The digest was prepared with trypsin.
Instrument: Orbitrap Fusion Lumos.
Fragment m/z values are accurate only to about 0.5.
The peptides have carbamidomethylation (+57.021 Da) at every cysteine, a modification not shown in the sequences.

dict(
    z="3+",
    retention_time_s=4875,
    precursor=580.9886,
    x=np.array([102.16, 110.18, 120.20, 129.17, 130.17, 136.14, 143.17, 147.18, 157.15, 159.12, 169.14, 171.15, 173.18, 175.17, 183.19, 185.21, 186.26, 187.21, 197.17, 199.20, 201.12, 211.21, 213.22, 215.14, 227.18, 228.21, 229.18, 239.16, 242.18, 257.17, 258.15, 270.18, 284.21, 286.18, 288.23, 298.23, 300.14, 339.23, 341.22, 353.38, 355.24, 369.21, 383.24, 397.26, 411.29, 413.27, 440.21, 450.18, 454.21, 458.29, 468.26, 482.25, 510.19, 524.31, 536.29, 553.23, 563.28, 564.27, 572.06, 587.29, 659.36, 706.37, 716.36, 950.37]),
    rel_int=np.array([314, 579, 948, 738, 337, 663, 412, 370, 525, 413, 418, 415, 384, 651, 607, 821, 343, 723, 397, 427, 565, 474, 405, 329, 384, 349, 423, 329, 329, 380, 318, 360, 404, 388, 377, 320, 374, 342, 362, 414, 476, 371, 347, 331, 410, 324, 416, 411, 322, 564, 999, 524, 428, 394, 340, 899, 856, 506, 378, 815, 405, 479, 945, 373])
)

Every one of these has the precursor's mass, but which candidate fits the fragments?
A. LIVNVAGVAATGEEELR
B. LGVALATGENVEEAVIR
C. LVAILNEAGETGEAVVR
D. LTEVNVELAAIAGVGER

B

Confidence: 99%
Marked peaks: 175.17 y1, 288.23 y2, 458.29 y4, 587.29 y5, 716.36 y6, 171.15 b2, 341.22 b4, 454.21 b5, 143.17 a2, 242.18 a3, 270.18 b3 or y2-H2O